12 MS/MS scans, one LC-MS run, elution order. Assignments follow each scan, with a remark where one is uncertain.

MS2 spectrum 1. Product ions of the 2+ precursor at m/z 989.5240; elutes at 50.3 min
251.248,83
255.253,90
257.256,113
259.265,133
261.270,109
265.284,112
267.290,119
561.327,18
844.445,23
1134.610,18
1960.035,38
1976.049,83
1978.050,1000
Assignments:
mz,ion
1134.61,y8
561.33,b2
844.45,b5
1978.05,precursor
Peptide candidates:
  [TMTpro]-QQPGEPGGQTDQK[TMTpro] (60%)
  none of these (40%)
Measured neutral mass: 1977.033 Da

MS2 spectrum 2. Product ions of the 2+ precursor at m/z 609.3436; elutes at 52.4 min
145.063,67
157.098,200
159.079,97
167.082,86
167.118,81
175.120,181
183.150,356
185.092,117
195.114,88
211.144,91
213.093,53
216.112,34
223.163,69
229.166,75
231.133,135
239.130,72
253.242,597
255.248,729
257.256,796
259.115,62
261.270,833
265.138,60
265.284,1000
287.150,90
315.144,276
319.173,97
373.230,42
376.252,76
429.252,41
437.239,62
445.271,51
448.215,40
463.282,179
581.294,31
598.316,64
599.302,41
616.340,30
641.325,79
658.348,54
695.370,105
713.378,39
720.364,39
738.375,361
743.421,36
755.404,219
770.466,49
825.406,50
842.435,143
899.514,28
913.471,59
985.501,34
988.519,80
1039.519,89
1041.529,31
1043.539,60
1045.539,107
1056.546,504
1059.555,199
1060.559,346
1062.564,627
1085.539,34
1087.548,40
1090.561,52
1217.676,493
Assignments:
mz,ion
175.12,y1
319.17,y3
448.22,y4
658.35,y6
755.40,y7
842.44,y8
376.25,b1
463.28,b2
770.47,b5
899.51,b6
641.33,y6-NH3
738.38,y7-NH3
825.41,y8-NH3
445.27,b2-H2O
1217.68,precursor
Peptide candidates:
  [TMTpro]-ASPPLEGSR (90%)
Formula: C46[13C]7H89N13[15N]2O17
Measured neutral mass: 1216.673 Da
Residues the ladder does not order: P4-L5, G7-S8

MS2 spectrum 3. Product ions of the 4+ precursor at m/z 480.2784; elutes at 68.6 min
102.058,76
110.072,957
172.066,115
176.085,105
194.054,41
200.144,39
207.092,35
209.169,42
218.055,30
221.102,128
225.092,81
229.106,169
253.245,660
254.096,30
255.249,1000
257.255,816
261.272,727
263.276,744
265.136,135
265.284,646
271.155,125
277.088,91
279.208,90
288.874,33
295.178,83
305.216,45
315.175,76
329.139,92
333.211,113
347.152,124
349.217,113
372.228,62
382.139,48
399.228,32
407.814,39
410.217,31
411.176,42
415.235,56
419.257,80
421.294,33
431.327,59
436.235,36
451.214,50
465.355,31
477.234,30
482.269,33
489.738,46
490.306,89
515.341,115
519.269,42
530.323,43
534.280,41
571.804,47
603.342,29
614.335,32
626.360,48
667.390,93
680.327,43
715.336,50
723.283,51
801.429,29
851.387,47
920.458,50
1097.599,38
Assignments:
mz,ion
530.32,y4
667.39,y5
419.26,b1
534.28,b2
626.36,b6++
110.07,Imm-H
Peptide candidates:
  [TMTpro]-NDLGK[TMTpro]DHEILR (90%)
Formula: C71[13C]14H142N20[15N]4O25
Measured neutral mass: 1917.084 Da
Residues the ladder does not order: L3-D6, E8-R11

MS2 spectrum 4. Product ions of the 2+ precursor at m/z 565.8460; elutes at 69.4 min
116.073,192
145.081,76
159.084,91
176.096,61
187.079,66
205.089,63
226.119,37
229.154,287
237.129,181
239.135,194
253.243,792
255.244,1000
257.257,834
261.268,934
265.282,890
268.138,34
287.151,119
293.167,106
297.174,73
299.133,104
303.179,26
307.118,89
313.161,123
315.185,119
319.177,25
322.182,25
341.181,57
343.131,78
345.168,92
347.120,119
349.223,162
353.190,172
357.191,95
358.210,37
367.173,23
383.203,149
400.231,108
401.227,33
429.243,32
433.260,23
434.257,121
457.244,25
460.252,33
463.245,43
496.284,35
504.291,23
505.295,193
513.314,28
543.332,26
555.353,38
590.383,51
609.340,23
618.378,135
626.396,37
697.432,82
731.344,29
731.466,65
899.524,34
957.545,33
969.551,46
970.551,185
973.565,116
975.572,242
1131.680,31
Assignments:
mz,ion
303.18,y2
400.23,y3
513.31,y4
626.40,y5
697.43,y6
349.22,y6++
434.26,b1
505.30,b2
618.38,b3
731.47,b4
383.20,y3-NH3
496.28,y4-NH3
590.38,a3
Peptide candidates:
  [TMTpro]-EAILPQR (90%)
Formula: C44[13C]7H88N12[15N]2O14
Measured neutral mass: 1129.677 Da
Residues the ladder does not order: Q6-R7

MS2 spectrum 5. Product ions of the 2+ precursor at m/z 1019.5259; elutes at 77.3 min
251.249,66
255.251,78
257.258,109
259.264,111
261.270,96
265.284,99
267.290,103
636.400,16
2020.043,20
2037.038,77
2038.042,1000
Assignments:
mz,ion
636.40,y3
2038.04,precursor
Peptide candidates:
  [TMTpro]-AIEC[Carbamidomethyl]SYTSADGQK[TMTpro] (60%)
  none of these (40%)
Measured neutral mass: 2037.037 Da

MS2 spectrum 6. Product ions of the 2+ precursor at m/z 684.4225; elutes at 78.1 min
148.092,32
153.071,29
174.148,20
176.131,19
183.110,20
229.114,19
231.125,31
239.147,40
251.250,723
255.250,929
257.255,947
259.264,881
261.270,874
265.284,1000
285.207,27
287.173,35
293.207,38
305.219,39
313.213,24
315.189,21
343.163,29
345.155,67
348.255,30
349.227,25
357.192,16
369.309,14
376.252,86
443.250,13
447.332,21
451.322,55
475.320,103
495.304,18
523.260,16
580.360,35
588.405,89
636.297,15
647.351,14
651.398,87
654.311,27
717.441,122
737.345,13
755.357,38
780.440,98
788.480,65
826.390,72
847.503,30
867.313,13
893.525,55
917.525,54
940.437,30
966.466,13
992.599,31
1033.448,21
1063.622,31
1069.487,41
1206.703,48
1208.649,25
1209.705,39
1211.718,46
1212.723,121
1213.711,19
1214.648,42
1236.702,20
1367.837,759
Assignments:
mz,ion
451.32,y1
580.36,y2
651.40,y3
780.44,y4
893.53,y5
992.60,y6
376.25,b1
475.32,b2
588.41,b3
717.44,b4
788.48,b5
917.53,b6
348.26,a1
447.33,a2
1367.84,precursor
Peptide candidates:
  [TMTpro]-AVIEAEK[TMTpro] (45%)
  [TMTpro]-AVLEAEK[TMTpro] (45%)
Leucine and isoleucine cannot be told apart here.
Measured neutral mass: 1366.830 Da

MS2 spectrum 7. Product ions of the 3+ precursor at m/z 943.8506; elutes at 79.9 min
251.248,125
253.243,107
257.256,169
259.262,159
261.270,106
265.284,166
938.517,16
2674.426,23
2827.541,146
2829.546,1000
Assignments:
mz,ion
2829.55,precursor
Peptide candidates:
  [TMTpro]-SNPSENEEK[TMTpro]EAQSQLVK[TMTpro] (60%)
  none of these (40%)
Measured neutral mass: 2828.530 Da

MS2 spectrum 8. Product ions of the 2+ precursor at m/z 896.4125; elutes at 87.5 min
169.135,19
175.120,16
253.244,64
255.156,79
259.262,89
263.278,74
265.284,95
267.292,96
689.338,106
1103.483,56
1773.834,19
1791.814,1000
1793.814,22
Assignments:
mz,ion
175.12,y1
689.34,y6
1103.48,b6
1791.81,precursor
Peptide candidates:
  [TMTpro]-C[Carbamidomethyl]YSC[Carbamidomethyl]LDPVASC[Carbamidomethyl]R (60%)
  none of these (40%)
Measured neutral mass: 1790.810 Da

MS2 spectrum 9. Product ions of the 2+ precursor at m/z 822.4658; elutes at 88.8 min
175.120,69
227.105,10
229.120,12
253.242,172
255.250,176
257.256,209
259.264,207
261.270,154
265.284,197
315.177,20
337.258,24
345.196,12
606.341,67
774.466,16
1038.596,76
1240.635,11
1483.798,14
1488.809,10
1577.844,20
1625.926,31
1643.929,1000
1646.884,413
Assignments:
mz,ion
175.12,y1
1038.60,y10
1240.64,y12
606.34,b3
1643.93,precursor
Peptide candidates:
  [TMTpro]-VSDPEVVATPVAR (90%)
Formula: C66[13C]7H123N17[15N]2O23
Measured neutral mass: 1642.917 Da
Residues the ladder does not order: S2-D3, P4-A12

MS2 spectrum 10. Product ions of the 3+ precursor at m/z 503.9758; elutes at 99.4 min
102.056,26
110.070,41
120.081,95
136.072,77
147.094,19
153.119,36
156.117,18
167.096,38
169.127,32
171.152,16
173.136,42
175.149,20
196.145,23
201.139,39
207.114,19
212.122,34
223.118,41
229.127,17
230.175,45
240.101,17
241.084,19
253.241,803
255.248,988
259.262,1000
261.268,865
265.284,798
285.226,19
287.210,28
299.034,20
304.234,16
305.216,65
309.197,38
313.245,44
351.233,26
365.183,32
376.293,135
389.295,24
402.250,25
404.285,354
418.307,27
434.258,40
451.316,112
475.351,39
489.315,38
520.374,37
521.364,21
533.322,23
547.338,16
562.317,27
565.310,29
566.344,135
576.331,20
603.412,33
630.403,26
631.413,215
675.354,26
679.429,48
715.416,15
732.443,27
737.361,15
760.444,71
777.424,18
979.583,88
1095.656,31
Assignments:
mz,ion
451.32,y1
566.34,y2
679.43,y3
404.29,b1
631.41,b3
760.44,b4
732.44,y4-H2O
376.29,a1
475.35,a2
603.41,a3
102.06,Imm-E
305.22,intact tag
Peptide candidates:
  [TMTpro]-VVQEALDK[TMTpro] (98%)
Formula: C55[13C]14H118N12[15N]4O20
Measured neutral mass: 1508.906 Da
Residues the ladder does not order: V2-Q3

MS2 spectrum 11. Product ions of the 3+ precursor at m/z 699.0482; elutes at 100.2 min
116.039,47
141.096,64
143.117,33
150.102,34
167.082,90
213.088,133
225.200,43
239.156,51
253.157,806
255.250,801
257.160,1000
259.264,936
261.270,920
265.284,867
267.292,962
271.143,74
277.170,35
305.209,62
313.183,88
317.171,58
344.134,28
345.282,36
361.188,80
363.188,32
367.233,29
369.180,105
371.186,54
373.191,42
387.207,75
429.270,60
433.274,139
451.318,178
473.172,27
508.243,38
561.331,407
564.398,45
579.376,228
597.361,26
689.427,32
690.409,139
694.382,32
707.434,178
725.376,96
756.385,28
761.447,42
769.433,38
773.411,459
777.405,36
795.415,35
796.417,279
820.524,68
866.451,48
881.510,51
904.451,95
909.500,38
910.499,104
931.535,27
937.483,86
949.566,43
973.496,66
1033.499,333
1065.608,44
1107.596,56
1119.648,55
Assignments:
mz,ion
451.32,y1
579.38,y2
707.43,y3
820.52,y4
949.57,y5
433.27,b1
561.33,b2
773.41,b4
904.45,b5
1033.50,b6
689.43,y3-H2O
690.41,y3-NH3
931.54,y5-H2O
756.39,b4-NH3
473.17,internal PDME
Peptide candidates:
  [TMTpro]-QQPDMELEIQQK[TMTpro] (99%)
Formula: C78[13C]14H153N19[15N]4O29S
Measured neutral mass: 2094.123 Da
Residues the ladder does not order: P3-D4

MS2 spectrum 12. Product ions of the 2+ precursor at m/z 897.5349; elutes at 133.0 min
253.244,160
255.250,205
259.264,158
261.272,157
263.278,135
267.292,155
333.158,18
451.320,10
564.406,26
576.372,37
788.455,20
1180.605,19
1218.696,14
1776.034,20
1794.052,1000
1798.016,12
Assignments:
mz,ion
451.32,y1
564.41,y2
1218.70,y8
576.37,b3
788.46,b5
1794.05,precursor
Peptide candidates:
  [TMTpro]-ASLPDVDLDLK[TMTpro] (90%)
Formula: C68[13C]14H138N14[15N]4O25
Measured neutral mass: 1793.055 Da
Residues the ladder does not order: A1-L3, P4-D5, V6-D9

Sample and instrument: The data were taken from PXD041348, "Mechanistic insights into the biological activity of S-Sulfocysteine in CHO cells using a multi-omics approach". Species of origin: Cricetulus griseus. Experimental condition: run type: fraction series; strain: CHO-K1 GS; material: cells; extract: tryptic peptides, high pH reversed-phase fraction; fraction: fraction 2. The peptides result from digestion with trypsin. Note that the instrument was timsTOF Pro.